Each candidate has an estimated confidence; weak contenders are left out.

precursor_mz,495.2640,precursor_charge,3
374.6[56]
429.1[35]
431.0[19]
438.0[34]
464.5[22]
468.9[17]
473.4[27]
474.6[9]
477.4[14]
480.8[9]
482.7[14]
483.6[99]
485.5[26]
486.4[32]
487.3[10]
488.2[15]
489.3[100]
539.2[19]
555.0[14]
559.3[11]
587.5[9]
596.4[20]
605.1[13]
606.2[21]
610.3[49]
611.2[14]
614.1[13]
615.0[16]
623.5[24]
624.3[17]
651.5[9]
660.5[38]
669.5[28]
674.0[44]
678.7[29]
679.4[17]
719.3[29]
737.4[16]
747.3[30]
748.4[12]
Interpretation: HTQSAVLHAYTQK
Certainty: 99%
Other possibilities: none close
Calculated mass: 1482.7579 Da
Mass error: +8.2 ppm
Matched intensity: 48%
Cleavages seen: 9 of 12
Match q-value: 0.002
Measured neutral mass: 1482.770 Da
Stretches of unproven order: S4-V6, T11-Q12
Ion assignments: y4 = 539.2, y5 = 610.3, y6 = 747.3, y6²⁺ = 374.6, y7²⁺ = 431.0, y10²⁺ = 559.3, y11²⁺ = 623.5, y12²⁺ = 674.0, b7 = 737.4, b8²⁺ = 438.0, b9²⁺ = 473.4, b10²⁺ = 555.0, b12²⁺ = 669.5, p-H2O³⁺ = 489.3, y5 isotope = 611.2, y6 isotope = 748.4

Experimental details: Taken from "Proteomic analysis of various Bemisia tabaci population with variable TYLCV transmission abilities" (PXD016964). The biological material was derived from Bemisia tabaci. Conditions of this sample: material: whole adult insects; medium: cotton seedlings. The digestion used trypsin. The instrument was LTQ Orbitrap Velos. Fragment tolerance: 0.5 m/z.